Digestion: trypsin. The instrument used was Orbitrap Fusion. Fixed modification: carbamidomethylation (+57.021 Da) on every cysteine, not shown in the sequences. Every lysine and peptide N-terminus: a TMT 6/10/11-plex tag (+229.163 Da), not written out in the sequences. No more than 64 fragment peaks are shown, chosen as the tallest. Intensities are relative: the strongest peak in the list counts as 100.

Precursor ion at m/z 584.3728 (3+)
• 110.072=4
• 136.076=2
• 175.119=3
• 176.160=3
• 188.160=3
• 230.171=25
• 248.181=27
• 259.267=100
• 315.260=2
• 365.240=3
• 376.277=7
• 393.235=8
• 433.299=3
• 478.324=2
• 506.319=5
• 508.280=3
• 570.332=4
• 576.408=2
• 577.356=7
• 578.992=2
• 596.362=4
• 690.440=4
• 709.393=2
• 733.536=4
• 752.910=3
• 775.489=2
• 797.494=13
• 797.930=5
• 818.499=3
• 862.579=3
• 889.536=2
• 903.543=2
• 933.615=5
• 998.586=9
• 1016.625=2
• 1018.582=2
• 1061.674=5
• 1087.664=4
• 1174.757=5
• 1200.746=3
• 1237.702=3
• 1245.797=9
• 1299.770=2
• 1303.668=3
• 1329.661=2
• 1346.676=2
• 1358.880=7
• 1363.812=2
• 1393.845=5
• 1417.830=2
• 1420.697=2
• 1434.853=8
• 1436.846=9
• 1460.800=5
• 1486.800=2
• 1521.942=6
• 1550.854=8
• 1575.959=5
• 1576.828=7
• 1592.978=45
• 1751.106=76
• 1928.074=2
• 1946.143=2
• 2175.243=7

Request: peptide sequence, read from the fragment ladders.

Neutral mass 1750.097 Da (precursor m/z 584.3728, 3+).

From a start of water plus a proton (19.018), the y ions read from the C-terminal end:
y1 376.277: +357.259 = K(+229.16)
y2 733.536: +357.259 = K(+229.16)
y3 862.579: +129.043 = E
y4 933.615: +71.036 = A
y5 1061.674: +128.059 = Q
y6 1174.757: +113.083 = L/I
y7 1245.797: +71.040 = A
y8 1358.880: +113.083 = L/I
What is left from the last y ion to MH+: 392.22 = Y with the terminal +229.16

From a start of one proton (1.007), the b ions read from the N-terminal end:
b1 393.235: +392.228 = Y with the terminal +229.16
b2 506.319: +113.084 = L/I
b3 577.356: +71.037 = A
b4 690.440: +113.084 = L/I
b5 818.499: +128.059 = Q
b6 889.536: +71.037 = A
b7 1018.582: +129.046 = E
MH+ - H2O - last b ion: 714.51 = perhaps K(+229.16) + K(+229.16)

Assigned peptide YIALQAEKK, theoretical mass 1750.096 Da. Caveat: nothing in these steps tells L from I.

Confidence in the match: secure
Fragment annotation:
| m/z | ion |
|---|---|
| 1751.106 | parent |
| 230.171 | intact tag |
| 1245.797 | y7 |
| 393.235 | b1 |
| 1358.880 | y8 |
| 577.356 | b3 |
| 376.277 | y1 |
| 933.615 | y4 |
| 1174.757 | y6 |
| 506.319 | b2 |
| 1061.674 | y5 |
| 690.440 | b4 |
| 733.536 | y2 |
| 818.499 | b5 |
| 365.240 | a1 |
| 862.579 | y3 |
| 1018.582 | b7 |
| 889.536 | b6 |
| 478.324 | a2 |
| 136.076 | Imm-Y |